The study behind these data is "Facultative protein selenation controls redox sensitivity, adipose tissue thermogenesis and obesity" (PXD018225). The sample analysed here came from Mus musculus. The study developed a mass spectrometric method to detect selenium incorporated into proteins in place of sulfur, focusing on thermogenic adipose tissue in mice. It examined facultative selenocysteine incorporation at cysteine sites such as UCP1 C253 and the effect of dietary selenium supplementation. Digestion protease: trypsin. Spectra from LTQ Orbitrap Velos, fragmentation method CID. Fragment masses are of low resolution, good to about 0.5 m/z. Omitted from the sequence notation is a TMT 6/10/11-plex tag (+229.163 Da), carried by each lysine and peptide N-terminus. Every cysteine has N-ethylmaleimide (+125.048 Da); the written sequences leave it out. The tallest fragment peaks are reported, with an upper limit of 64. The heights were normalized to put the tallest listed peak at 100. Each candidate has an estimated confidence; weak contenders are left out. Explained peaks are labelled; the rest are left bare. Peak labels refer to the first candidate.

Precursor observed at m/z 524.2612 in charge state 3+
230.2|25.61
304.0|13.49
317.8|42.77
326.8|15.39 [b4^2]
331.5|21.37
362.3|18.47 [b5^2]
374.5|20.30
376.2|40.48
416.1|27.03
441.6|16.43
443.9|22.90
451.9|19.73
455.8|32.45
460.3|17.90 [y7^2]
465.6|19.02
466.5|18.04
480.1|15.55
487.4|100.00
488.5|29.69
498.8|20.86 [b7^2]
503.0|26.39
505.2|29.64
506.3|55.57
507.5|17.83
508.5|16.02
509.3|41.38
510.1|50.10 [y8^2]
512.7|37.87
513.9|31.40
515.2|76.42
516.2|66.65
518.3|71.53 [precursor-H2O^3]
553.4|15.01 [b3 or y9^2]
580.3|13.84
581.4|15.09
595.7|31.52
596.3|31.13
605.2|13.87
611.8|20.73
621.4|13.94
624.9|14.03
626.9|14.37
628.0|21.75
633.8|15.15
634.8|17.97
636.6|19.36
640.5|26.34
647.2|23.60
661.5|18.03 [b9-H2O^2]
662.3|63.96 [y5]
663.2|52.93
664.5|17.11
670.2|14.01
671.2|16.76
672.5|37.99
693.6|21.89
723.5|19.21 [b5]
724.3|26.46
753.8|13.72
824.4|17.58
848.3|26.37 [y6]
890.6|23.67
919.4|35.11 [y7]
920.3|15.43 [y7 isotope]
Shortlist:
#1 VHSVAWSCDGR | secure
Modifications: only the fixed ones
Theoretical neutral mass: 1569.7561 Da
Intensity explained: 22%
Bonds covered: 5 of 10
Protein match: THO complex subunit 3 (Thoc3, Q8VE80)
Observed mass: 1569.762 Da
Order not fixed by the main ion series: V1-S3, C8-R11